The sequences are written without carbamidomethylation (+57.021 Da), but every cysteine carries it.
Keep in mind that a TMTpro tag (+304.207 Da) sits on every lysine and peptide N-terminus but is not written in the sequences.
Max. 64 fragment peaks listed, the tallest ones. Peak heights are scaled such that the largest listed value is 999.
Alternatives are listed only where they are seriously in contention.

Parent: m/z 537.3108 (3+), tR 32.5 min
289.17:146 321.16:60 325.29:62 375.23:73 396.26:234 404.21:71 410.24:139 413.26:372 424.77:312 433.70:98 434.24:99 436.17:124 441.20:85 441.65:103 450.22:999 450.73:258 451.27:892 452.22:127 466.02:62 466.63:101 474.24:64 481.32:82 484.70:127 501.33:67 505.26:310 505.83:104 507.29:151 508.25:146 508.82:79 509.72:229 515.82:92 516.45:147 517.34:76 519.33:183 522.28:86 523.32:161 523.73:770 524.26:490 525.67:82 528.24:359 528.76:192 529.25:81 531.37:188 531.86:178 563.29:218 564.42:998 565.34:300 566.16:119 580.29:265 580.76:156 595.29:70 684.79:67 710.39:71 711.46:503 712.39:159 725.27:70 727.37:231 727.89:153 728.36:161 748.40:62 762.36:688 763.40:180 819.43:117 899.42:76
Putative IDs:
1. EEAQHFIK (near certain)
Chemical formula: C61[13C]14H118N14[15N]4O20; Calculated monoisotopic mass: 1608.9121 Da; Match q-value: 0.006; Protein's organism: Homo sapiens
Identified fragments: b5++ (450.22) | y2 (564.42) | y1 (451.27) | b6++ (523.73) | b4 (762.36) | y3 (711.46) | y4++ (424.77) | y2 13C (565.34) | b2 (563.29) | prec-H2O+++ (531.37) | b4 13C (763.40) | y3 13C (712.39) | y1 13C (452.22) | b1 (434.24) | b5-H2O++ (441.20) | b5 (899.42)

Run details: The sample under study is from Homo sapiens. Chemical proteomic (activity-based protein profiling) study of bicyclopyrrolidine acrylamide stereoprobes to find proteins they engage stereoselectively in human cancer cells, leading to a TRMT112 ligand that acts only in the METTL5 complex. These runs are fractions of one TMT multiplex from protein-directed ABPP in Ramos cells pretreated with non-alkyne competitors or DMSO and then with stereomatched alkyne probes. Conditions of this sample: strain: Ramos; material: cells; extract: streptavidin enrichment of probe-labelled proteins (protein-directed ABPP); method: TMT multiplex, MS3, Orbitrap; multiplexed conditions: DMSO or competitors FWG-1A, FWG-1B, FWG-2A, FWG-2B (50 µM, 3 h) followed by alkyne probes FWG-3A, FWG-3B, FWG-4A, FWG-4B (10 µM, 1 h); fraction: 06. The digesting enzyme was trypsin. Acquired with CID fragmentation. The fragment scans are low resolution (about ±0.5 m/z).